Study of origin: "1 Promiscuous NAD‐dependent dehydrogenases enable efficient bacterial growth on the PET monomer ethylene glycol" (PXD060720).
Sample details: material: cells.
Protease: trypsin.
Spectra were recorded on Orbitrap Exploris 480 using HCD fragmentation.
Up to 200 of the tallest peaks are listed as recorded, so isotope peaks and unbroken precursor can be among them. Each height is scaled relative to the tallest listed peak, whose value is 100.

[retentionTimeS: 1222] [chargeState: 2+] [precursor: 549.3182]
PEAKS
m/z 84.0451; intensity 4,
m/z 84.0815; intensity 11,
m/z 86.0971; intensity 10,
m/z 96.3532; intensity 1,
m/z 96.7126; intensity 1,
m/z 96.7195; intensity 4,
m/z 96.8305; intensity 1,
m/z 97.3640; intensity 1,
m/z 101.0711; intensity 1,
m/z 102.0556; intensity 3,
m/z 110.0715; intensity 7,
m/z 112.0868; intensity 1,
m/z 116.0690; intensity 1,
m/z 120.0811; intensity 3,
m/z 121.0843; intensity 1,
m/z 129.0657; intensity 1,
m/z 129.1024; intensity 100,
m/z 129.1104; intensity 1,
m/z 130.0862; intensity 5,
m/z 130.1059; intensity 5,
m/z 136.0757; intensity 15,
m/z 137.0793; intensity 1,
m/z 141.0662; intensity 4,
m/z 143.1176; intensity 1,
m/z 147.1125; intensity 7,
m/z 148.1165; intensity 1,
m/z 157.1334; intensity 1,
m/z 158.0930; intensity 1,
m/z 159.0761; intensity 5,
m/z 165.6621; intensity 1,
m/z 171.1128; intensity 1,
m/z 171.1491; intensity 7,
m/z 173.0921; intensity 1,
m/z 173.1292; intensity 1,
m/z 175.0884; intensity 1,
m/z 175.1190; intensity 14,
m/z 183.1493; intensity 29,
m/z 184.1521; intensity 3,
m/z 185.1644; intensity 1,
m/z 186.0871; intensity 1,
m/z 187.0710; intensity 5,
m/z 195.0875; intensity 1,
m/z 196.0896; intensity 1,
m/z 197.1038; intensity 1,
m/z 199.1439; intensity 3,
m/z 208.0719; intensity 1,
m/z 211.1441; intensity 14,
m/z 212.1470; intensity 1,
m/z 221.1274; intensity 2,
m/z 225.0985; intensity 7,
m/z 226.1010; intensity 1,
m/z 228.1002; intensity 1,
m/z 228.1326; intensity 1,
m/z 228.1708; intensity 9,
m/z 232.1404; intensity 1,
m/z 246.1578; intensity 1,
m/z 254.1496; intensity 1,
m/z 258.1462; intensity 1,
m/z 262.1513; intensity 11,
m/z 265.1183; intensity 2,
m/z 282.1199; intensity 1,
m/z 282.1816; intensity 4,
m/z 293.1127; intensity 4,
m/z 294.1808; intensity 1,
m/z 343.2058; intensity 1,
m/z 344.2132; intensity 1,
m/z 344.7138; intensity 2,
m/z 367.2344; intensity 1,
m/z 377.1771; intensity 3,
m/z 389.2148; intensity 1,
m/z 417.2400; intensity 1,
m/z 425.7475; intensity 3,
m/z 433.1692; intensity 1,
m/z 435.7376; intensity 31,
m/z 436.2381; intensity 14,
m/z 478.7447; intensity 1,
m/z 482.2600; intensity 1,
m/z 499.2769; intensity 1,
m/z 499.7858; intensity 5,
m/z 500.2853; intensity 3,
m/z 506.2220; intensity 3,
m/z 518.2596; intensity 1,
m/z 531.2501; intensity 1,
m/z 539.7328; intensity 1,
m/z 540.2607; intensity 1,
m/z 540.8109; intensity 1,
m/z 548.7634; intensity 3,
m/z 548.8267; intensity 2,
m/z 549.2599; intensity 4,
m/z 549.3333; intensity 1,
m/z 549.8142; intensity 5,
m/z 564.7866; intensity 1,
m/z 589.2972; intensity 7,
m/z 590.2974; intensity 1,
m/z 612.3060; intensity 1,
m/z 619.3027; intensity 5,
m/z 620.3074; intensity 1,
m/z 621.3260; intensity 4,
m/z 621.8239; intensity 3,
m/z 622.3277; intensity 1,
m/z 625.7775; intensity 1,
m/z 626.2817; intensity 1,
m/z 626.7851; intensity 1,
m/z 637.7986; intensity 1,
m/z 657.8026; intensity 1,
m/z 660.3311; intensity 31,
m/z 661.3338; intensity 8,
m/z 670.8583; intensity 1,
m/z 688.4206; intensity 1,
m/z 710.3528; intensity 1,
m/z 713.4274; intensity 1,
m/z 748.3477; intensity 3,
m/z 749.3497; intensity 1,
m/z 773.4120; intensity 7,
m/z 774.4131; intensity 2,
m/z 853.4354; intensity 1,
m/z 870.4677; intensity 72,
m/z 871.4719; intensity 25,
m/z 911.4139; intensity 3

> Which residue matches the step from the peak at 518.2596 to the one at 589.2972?
gap=71.0376; residue=alanine (A); residue mass=71.0371

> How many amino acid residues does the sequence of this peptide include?
10 residues long.

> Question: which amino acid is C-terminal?
R, that is, arginine.

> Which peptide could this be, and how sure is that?
VKPIAAEVDR (99%)

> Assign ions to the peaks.
175.1190  y1+
389.2148  y3+
518.2596  y4+
589.2972  y5+
660.3311  y6+
773.4120  y7+
870.4677  y8+
435.7376  y8++
499.7858  y9++
228.1708  b2+
158.0930  y1-NH3+
853.4354  y8-NH3+
211.1441  b2-NH3+
282.1816  b6-NH3++
540.8109  p-NH3++
482.2600  int. PIAAE
84.0451  immonium E-H2O
84.0815  immonium K-NH3
86.0971  immonium L/I
102.0556  immonium E
112.0868  immonium R-NH3
212.1470  b2-NH3+ M+1
436.2381  y8++ M+1
500.2853  y9++ M+1
590.2974  y5+ M+1
661.3338  y6+ M+1
774.4131  y7+ M+1
871.4719  y8+ M+1